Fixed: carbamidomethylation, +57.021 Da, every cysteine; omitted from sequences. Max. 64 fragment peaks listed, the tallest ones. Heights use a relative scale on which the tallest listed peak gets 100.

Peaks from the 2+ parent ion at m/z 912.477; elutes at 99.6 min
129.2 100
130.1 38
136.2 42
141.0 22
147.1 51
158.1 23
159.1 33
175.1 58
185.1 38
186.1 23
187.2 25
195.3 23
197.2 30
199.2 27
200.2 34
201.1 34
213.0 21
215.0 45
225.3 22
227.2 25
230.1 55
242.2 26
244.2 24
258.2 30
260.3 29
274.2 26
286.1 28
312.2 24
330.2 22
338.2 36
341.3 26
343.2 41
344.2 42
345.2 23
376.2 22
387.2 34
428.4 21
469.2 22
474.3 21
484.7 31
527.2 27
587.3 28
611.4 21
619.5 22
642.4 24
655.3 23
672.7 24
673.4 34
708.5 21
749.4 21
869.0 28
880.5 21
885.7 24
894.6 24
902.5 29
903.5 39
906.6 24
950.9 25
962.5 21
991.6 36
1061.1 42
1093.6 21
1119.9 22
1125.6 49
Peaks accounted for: {"129.2": "y1-H2O", "136.2": "immonium Y", "147.1": "y1", "225.3": "b2-NH3", "242.2": "b2", "260.3": "y2", "387.2": "b3-H2O", "474.3": "y4", "903.5": "precursor-H2O^2", "962.5": "y8", "991.6": "b8"}
Best match: KLYEEAQEMLDTLIK
Posterior probability: 90%
Calculated monoisotopic mass: 1822.9387 Da
Matched intensity: 22%
Taxon: Mycolicibacterium smegmatis
Residues whose order the peaks leave open: K1-L2, Y3-Q7, M9-D11, T12-L13

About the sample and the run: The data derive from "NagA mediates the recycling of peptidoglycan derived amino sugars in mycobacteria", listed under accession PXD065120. The sample under study is from Mycolicibacterium smegmatis. Experimental condition: material: whole cells; medium: Middlebrook 7H9; time: mid-exponential phase (OD600 0.8); genotype: wild type. The enzyme used for digestion was trypsin. Note that the instrument was Orbitrap Fusion. Fragment m/z values are accurate only to about 0.5.